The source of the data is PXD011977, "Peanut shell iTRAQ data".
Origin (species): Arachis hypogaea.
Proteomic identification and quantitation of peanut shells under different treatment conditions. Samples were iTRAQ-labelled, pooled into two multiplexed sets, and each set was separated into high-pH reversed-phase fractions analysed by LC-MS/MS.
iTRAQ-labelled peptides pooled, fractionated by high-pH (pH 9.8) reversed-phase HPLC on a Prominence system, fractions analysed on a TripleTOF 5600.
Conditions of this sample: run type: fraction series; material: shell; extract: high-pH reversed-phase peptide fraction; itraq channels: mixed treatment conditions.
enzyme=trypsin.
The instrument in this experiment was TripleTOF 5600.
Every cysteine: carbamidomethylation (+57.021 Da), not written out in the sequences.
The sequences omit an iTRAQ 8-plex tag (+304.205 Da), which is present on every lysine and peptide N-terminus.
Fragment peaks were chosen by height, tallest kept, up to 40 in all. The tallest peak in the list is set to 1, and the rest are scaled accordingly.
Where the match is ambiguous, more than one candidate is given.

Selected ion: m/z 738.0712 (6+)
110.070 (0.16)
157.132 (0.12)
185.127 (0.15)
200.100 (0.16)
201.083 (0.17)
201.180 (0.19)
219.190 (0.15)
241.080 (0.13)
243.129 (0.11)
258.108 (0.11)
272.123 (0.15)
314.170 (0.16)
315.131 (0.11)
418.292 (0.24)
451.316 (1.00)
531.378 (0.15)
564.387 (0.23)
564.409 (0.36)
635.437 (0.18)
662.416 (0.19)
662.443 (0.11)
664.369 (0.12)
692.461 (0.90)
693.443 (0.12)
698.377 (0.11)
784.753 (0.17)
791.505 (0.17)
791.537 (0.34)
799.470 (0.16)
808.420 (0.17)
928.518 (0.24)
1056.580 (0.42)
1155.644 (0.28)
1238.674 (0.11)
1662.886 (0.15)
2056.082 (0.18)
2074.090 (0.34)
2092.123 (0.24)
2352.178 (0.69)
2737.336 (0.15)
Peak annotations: [(110.070, "imm. H"), (157.132, "internal AI-CO"), (185.127, "internal AI"), (200.100, "internal AQ"), (258.108, "internal EQ"), (272.123, "internal AEA"), (314.170, "internal AIE"), (315.131, "internal QEG"), (418.292, "b1"), (451.316, "y1"), (531.378, "b2"), (564.409, "y2"), (635.437, "y3"), (662.416, "b3"), (664.369, "b9 2+"), (692.461, "y4"), (784.753, "b19 3+"), (791.537, "y5"), (799.470, "b4"), (808.420, "b20 3+"), (928.518, "b5"), (1056.580, "b6"), (1155.644, "b7"), (1238.674, "b8-H2O"), (1662.886, "b12"), (2074.090, "b17-H2O"), (2092.123, "b17"), (2352.178, "b19"), (2737.336, "b23")]
Sequence: LIMHEQVTATPHLGASTMEAQEGVAIEIAEAVVGALK (prob. 99%)
Modifications: only the fixed ones | Chemical formula: C180[13C]14H324N50[15N]2O60S2 | Precursor error: +1.9 ppm | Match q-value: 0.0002 | Neutral mass: 4422.384 Da | Order not fixed by the main ion series: T8-A9, T10-H12, L13-T17, M18-E19, Q21-G23, V24-V32